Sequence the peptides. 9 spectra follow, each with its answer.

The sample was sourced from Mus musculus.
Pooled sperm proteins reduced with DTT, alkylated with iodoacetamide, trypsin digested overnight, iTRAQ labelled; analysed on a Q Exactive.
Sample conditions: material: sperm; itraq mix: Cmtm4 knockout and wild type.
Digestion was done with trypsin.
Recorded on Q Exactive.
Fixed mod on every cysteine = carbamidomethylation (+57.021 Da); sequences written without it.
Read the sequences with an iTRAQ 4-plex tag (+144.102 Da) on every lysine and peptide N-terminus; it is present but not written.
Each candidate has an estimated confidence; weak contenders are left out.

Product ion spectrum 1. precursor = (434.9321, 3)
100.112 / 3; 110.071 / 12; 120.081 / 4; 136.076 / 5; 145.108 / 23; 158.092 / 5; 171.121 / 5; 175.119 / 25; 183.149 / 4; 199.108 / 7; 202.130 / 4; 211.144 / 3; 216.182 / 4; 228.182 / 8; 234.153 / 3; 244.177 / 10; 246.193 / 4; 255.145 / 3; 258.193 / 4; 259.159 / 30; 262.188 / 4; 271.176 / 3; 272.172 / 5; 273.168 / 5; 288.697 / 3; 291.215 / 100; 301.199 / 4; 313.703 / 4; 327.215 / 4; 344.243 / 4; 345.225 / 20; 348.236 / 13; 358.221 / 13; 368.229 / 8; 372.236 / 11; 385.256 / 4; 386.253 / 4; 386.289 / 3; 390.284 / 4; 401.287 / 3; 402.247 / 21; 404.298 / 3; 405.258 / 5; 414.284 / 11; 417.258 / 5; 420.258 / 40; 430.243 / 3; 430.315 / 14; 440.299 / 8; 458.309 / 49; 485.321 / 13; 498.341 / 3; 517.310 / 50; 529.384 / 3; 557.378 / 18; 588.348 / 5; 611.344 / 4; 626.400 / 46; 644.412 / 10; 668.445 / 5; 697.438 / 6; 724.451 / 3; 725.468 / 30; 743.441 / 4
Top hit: VTLVSAAPEK (almost certain)
Bond coverage: 9 of 9; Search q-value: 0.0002; From protein: Acyl-coenzyme A thioesterase 13 (Acot13, Q9CQR4); Measured neutral mass: 1301.774 Da
Ions assigned:
- y1, 291.215
- y3, 517.310
- b3, 458.309
- b5-H2O, 626.400
- y2, 420.258
- y3++, 259.159
- whole tag, 145.108
- y2-H2O, 402.247
- b2, 345.225
- b4, 557.378
- a3, 430.315
- b5, 644.412
- b1, 244.177
- b3-H2O, 440.299
- b6-H2O, 697.438
- y4, 588.348
- b2-H2O, 327.215
- a1, 216.182
- a4, 529.384

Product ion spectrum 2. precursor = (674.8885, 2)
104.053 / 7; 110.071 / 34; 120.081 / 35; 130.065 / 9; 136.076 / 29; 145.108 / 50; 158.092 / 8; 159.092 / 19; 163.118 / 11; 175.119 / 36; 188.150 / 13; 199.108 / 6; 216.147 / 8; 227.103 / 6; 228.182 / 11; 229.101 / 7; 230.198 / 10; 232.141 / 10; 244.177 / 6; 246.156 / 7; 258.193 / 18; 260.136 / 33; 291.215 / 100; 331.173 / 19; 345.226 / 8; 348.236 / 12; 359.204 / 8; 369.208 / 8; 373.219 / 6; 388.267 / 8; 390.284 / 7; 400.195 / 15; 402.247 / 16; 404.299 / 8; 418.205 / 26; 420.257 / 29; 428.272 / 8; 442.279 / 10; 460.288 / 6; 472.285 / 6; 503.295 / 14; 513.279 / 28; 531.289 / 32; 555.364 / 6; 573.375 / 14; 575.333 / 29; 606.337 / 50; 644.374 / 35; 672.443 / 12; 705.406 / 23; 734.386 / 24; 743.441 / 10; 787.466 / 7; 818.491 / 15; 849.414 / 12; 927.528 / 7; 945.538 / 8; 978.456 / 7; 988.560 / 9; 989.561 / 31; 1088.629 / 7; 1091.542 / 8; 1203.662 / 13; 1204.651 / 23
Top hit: ADSLLVWEK (almost certain)
Bond coverage: 8 of 8; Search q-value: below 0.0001; From protein: Tektin-like protein 1 (Tektl1, Q9D4K7); Measured neutral mass: 1347.762 Da
Ions assigned:
- y1, 291.215
- y3, 606.337
- whole tag, 145.108
- b5, 644.374
- b4, 531.289
- y2, 420.257
- b4-H2O, 513.279
- b3, 418.205
- y4, 705.406
- b2, 331.173
- W immonium, 159.092
- y2-H2O, 402.247
- y5, 818.491
- b3-H2O, 400.195
- a4, 503.295
- a1, 188.150
- b6, 743.441
- b1, 216.147

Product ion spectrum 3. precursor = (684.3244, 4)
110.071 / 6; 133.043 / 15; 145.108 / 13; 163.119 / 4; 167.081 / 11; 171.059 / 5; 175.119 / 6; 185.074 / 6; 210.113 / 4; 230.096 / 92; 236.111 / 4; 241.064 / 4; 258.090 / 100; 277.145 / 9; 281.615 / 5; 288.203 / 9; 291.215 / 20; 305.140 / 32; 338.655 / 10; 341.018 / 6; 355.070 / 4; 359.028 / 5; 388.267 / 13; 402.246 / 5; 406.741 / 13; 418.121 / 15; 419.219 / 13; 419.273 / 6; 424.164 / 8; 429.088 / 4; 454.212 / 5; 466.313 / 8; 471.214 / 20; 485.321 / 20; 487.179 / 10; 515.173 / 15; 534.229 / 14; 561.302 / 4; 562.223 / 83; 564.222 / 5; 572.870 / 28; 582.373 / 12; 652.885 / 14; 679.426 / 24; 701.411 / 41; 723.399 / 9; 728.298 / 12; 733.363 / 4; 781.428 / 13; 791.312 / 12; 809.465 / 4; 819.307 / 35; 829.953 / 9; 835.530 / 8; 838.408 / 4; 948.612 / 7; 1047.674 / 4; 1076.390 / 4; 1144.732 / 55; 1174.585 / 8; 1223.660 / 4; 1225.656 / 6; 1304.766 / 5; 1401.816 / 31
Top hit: CPCPCPCPCPCPVIRPPPPK (almost certain)
Bond coverage: 16 of 19; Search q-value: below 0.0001; From protein: Glyceraldehyde-3-phosphate dehydrogenase, testis-specific (Gapdhs, Q64467); Measured neutral mass: 2733.268 Da
Ions assigned:
- internal-PC, 258.090
- internal-PC-CO, 230.096
- b3, 562.223
- y9, 1144.732
- y11++, 701.411
- b5, 819.307
- b1, 305.140
- y11, 1401.816
- y9++, 572.870
- y5, 679.426
- y3, 485.321
- y1, 291.215
- internal-PCPC, 515.173
- internal-CPC, 418.121
- C(cam) immonium, 133.043
- a3, 534.229
- y10++, 652.885
- y2, 388.267
- whole tag, 145.108
- y12++, 781.428
- y4, 582.373
- a5, 791.312
- internal-PCPVIR, 723.399
- a1, 277.145
- y13++, 829.953
- internal-PVIR, 466.313
- y6, 835.530
- y7, 948.612
- y10, 1304.766
- internal-PCPV, 454.212
- b7, 1076.390
- y8, 1047.674

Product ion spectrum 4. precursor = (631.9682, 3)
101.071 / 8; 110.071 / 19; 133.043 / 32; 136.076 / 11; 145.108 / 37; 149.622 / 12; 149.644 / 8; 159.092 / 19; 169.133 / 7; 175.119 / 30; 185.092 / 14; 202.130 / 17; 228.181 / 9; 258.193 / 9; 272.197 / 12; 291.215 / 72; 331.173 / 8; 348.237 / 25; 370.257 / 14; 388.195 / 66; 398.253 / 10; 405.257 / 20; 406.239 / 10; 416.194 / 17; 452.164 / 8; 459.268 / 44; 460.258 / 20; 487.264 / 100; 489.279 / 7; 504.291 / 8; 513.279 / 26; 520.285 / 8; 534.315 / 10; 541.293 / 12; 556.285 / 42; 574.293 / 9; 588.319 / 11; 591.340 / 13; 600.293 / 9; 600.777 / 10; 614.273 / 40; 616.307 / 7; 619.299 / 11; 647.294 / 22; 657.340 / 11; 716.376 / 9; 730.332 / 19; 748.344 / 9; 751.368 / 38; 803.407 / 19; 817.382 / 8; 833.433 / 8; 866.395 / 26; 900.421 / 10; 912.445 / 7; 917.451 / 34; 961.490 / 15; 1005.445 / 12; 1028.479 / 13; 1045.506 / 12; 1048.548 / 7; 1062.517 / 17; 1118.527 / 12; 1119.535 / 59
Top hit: ETATCLAWCHDNK (highly likely)
Bond coverage: 5 of 12; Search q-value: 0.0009; From protein: E3 ubiquitin-protein transferase MAEA (Maea, Q4VC33); Measured neutral mass: 1892.883 Da
Ions assigned:
- y1, 291.215
- whole tag, 145.108
- C(cam) immonium, 133.043
- y2, 405.257
- H immonium, 110.071
- W immonium, 159.092
- y4, 657.340
- y3, 520.285
- y5, 817.382

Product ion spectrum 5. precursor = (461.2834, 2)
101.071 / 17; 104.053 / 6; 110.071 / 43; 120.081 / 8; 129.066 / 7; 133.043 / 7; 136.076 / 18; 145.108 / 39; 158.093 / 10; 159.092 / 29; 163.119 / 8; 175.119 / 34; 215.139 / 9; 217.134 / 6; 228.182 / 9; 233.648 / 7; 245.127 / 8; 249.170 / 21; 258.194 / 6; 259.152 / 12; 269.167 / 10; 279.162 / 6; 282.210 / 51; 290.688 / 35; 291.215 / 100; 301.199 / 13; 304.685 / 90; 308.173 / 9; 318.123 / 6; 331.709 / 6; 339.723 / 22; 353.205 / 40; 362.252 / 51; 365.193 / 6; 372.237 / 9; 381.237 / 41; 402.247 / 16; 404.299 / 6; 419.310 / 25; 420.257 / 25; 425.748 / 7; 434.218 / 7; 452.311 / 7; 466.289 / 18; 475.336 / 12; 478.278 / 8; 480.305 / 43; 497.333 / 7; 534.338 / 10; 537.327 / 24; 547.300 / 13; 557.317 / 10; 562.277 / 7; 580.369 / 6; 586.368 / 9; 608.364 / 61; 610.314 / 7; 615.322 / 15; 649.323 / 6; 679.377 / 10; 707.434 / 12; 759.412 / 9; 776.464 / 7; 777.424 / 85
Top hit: VHVQVVP (highly likely)
Bond coverage: 4 of 6; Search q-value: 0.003; From protein: Sulfite oxidase, mitochondrial (Suox, Q8R086); Measured neutral mass: 920.552 Da
Ions assigned:
- b4++, 304.685
- b4, 608.364
- H immonium, 110.071
- b3, 480.305
- b2, 381.237
- whole tag, 145.108
- Q immonium, 101.071
- b5, 707.434
- y2, 215.139
- a3, 452.311
- internal-HVQ, 365.193
- a4, 580.369

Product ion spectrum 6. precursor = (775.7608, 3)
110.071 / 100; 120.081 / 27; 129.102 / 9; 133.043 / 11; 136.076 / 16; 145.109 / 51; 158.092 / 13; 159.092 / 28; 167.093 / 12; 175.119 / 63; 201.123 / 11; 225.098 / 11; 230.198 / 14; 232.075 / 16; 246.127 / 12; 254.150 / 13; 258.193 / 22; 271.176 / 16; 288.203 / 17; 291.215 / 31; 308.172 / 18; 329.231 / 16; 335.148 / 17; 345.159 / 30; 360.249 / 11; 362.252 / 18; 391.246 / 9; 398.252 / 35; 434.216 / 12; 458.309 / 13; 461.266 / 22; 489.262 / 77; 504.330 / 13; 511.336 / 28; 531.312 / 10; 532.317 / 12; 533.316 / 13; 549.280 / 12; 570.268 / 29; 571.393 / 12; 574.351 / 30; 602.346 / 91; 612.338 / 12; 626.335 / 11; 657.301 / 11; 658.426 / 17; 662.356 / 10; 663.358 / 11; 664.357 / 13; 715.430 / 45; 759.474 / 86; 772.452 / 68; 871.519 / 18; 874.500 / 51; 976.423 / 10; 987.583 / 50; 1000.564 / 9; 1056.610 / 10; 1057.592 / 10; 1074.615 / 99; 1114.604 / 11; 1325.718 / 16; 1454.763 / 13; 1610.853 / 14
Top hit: LACLIGVEGGHSLDTSLAVLR (almost certain)
Bond coverage: 19 of 20; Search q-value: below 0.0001; From protein: Dipeptidase 3 (Dpep3, Q9DA79); Measured neutral mass: 2324.261 Da
Ions assigned:
- H immonium, 110.071
- y10, 1074.615
- b4, 602.346
- y7, 759.474
- b3, 489.262
- b6, 772.452
- y1, 175.119
- whole tag, 145.109
- y8, 874.500
- y9, 987.583
- b5, 715.430
- a4, 574.351
- internal-ACL, 345.159
- a3, 461.266
- b1, 258.193
- b7, 871.519
- y2, 288.203
- y6, 658.426
- b2, 329.231
- y13, 1325.718
- internal-AC, 232.075
- y2-NH3, 271.176
- y16, 1610.853
- a1, 230.198
- y4, 458.309
- y1-NH3, 158.092
- y14, 1454.763
- y5, 571.393
- C(cam) immonium, 133.043
- b10, 1114.604
- internal-HS, 225.098
- y13++, 663.358
- internal-SL, 201.123
- b11++, 626.335
- b9, 1057.592
- y10-H2O, 1056.610
- b8, 1000.564

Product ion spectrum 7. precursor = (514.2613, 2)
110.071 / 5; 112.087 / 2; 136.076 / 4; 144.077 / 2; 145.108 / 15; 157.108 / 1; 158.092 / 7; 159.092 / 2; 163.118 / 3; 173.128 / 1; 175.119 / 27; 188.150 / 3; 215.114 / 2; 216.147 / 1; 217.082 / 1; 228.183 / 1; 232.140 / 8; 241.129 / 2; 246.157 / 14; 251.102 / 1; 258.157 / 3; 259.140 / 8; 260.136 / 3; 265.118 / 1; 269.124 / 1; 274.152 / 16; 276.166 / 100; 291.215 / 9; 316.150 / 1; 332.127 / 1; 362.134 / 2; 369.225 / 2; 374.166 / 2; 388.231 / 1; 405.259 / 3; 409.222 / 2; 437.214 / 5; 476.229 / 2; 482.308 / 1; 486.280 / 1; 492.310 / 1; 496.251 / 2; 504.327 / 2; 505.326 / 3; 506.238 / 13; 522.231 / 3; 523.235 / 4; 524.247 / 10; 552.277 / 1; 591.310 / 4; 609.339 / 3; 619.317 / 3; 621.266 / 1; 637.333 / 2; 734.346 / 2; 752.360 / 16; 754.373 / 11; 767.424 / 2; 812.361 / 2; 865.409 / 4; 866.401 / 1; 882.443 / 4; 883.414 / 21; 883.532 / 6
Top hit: EYSLDTR (almost certain)
Bond coverage: 6 of 6; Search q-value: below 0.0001; From protein: Superkiller complex protein 8 (Skic8, Q9ERF3); Measured neutral mass: 1026.508 Da
Ions assigned:
- y2, 276.166
- y1, 175.119
- b1, 274.152
- b5, 752.360
- whole tag, 145.108
- a1, 246.157
- b3-H2O, 506.238
- y6, 754.373
- b3, 524.247
- y2-NH3, 259.140
- y1-NH3, 158.092
- b2, 437.214
- y5, 591.310
- Y immonium, 136.076
- b4-H2O, 619.317
- a4, 609.339
- y2-H2O, 258.157
- a3, 496.251
- b4, 637.333
- y3-NH3, 374.166
- R-NH3 immonium, 112.087
- b5-H2O, 734.346
- a2, 409.222
- internal-DT, 217.082
- y1-H2O, 157.108
- internal-SLD, 316.150
- internal-YS, 251.102

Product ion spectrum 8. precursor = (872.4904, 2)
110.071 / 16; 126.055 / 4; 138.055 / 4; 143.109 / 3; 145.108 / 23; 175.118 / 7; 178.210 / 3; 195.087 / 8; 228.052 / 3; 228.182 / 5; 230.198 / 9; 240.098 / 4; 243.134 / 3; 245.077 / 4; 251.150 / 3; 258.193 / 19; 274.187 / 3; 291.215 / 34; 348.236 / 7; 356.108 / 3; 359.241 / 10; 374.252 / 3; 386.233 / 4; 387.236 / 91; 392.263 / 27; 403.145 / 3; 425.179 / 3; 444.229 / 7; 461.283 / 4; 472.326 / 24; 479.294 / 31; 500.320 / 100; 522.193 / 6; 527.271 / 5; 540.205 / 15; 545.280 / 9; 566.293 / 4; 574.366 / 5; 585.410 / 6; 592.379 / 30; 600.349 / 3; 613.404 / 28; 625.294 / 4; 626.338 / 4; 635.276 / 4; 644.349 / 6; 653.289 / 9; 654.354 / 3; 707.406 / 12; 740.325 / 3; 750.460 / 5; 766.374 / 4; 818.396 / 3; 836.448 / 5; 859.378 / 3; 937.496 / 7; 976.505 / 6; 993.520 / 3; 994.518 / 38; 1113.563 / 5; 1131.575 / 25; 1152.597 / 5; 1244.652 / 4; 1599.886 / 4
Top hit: LEIIHGTEDLSTK (almost certain)
Bond coverage: 12 of 12; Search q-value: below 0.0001; From protein: Serine protease 52 (Prss52, Q9D9M0); Measured neutral mass: 1742.966 Da
Ions assigned:
- b3, 500.320
- b2, 387.236
- y8, 994.518
- y1, 291.215
- y3, 479.294
- y4, 592.379
- b4, 613.404
- y2, 392.263
- y9, 1131.575
- a3, 472.326
- whole tag, 145.108
- b1, 258.193
- H immonium, 110.071
- y5, 707.406
- a2, 359.241
- a1, 230.198
- internal-HG, 195.087
- y7, 937.496
- a4, 585.410
- y8-H2O, 976.505
- y6, 836.448
- b9, 1152.597
- y9-H2O, 1113.563
- b5, 750.460
- y4-H2O, 574.366
- internal-ED, 245.077
- y10, 1244.652
- y3-H2O, 461.283
- y9++, 566.293
- y1-NH3, 274.187
- internal-GTED, 403.145
- y2-H2O, 374.252
- internal-IH, 251.150
- internal-HGTE, 425.179
- internal-EI, 243.134

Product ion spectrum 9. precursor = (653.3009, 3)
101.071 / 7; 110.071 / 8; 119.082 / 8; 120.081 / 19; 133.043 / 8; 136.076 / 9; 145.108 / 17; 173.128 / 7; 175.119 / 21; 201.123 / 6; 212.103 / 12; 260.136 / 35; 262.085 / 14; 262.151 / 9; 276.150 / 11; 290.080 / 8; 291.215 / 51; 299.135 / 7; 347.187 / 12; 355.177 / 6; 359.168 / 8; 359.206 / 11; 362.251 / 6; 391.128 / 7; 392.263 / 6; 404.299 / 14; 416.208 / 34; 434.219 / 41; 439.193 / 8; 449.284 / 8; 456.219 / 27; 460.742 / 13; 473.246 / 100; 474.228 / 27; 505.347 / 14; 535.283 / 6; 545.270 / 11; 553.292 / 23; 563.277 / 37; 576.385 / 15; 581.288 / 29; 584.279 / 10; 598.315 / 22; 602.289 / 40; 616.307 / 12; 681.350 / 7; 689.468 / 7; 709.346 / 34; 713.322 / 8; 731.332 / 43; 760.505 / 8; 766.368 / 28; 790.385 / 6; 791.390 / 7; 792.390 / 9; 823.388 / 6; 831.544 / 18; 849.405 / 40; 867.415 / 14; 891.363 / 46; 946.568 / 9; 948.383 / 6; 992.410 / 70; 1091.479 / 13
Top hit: MASFQGTVTCEEPNSR (almost certain)
Bond coverage: 14 of 15; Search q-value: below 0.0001; From protein: Phospholipid-transporting ATPase IK (Atp8b3, Q6UQ17); Measured neutral mass: 1956.881 Da
Ions assigned:
- y4, 473.246
- y8, 992.410
- y7, 891.363
- y6, 731.332
- b3, 434.219
- b7-H2O, 849.405
- y5, 602.289
- b4-H2O, 563.277
- b5, 709.346
- b3-H2O, 416.208
- b4, 581.288
- b6, 766.368
- y4-NH3, 456.219
- a4, 553.292
- y1, 175.119
- F immonium, 120.081
- whole tag, 145.108
- b7, 867.415
- internal-TC, 262.085
- y9, 1091.479
- internal-PN, 212.103
- b2, 347.187
- b1, 276.150
- y5-H2O, 584.279
- y2, 262.151
- y3-NH3, 359.168
- internal-CE, 290.080
- C(cam) immonium, 133.043
- y6-H2O, 713.322
- a5, 681.350
- Q immonium, 101.071
- internal-PNS, 299.135
- internal-TV-CO, 173.128
- internal-TCE, 391.128
- internal-TV, 201.123